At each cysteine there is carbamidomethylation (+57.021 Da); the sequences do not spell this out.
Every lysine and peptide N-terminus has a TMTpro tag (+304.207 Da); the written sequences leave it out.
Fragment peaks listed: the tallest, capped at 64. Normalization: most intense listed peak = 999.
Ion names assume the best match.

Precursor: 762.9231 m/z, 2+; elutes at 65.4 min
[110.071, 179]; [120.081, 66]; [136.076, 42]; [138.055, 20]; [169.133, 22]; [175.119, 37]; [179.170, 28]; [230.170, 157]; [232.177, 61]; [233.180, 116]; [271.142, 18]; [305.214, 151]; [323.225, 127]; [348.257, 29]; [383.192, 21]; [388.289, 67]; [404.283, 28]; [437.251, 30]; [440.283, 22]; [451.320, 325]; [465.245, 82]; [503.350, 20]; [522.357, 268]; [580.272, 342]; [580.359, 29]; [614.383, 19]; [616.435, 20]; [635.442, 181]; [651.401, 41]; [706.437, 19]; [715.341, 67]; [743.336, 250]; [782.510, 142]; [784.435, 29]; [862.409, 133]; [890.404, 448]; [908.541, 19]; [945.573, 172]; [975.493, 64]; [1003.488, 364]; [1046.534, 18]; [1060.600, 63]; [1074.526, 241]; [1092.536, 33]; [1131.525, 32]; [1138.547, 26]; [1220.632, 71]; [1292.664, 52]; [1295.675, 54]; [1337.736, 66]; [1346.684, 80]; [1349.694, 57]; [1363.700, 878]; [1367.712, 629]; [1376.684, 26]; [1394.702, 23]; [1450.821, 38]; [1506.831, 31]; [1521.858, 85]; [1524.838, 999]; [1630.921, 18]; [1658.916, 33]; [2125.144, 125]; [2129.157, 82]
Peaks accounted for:
120.081 Imm-F
136.076 Imm-Y
305.214 whole tag
437.251 a1
451.320 y1
465.245 b1
522.357 y2
580.272 b2
635.442 y3
715.341 a3
743.336 b3
782.510 y4
862.409 a4
890.404 b4
945.573 y5
975.493 a5
1003.488 b5
1046.534 a6
1060.600 y6
1074.526 b6
1524.838 prec
ID: CDYFLAK - 99%
Mods: only the fixed ones
Chemical formula: C58[13C]14H111N11[15N]4O18S
Monoisotopic mass: 1523.8303 Da
Share of listed intensity explained: 55%
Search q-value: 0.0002
From protein: E3 ubiquitin-protein ligase TRIM32 (Trim32, Q66H79)
Species: Rattus norvegicus

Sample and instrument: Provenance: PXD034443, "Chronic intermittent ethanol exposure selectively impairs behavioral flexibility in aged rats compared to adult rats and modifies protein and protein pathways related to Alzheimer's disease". This one is from Rattus norvegicus. Proteins were proteolysed with trypsin. Tandem mass spectra were obtained on Q Exactive HF.